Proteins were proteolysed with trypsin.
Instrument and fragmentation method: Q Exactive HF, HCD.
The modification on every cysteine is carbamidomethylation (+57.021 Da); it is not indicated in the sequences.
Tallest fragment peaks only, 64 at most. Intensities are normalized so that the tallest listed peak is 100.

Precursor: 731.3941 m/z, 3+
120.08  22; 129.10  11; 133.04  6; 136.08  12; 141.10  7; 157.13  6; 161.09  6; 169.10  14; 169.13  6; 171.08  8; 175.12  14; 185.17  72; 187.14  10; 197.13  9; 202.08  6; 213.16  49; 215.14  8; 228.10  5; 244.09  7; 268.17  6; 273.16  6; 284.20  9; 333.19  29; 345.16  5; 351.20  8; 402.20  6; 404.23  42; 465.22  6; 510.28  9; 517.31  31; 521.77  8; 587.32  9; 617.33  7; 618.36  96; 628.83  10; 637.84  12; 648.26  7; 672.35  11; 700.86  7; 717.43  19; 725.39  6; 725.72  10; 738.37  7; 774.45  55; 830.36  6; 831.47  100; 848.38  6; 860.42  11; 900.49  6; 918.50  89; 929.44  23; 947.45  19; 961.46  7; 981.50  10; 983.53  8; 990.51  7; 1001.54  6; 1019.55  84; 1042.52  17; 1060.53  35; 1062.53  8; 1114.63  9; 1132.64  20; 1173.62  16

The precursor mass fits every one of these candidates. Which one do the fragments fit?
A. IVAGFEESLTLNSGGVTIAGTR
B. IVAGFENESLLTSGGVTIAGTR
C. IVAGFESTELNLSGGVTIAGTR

B. Match counts for b and y ions: 13 for A, 20 for B and 13 for C.

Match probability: 0.99
Assignments: 120.08 F immonium, 175.12 y1+, 185.17 a2+, 187.14 internal LT-CO, 197.13 internal LT-H2O, 202.08 internal SGG, 213.16 b2+, 215.14 internal LT, 244.09 internal EN, 284.20 b3+, 333.19 y3+, 404.23 y4+, 510.28 y11++, 517.31 y5+, 617.33 b6+, 618.36 y6+, 717.43 y7+, 725.39 parent-H2O+++, 725.72 parent-NH3+++, 774.45 y8+, 831.47 y9+, 860.42 b8+, 900.49 y10-H2O+, 918.50 y10+, 929.44 b9-H2O+, 947.45 b9+, 981.50 y20-H2O++, 990.51 y20++, 1001.54 y11-H2O+, 1019.55 y11+, 1042.52 b10-H2O+, 1060.53 b10+, 1114.63 y12-H2O+, 1132.64 y12+, 1173.62 b11+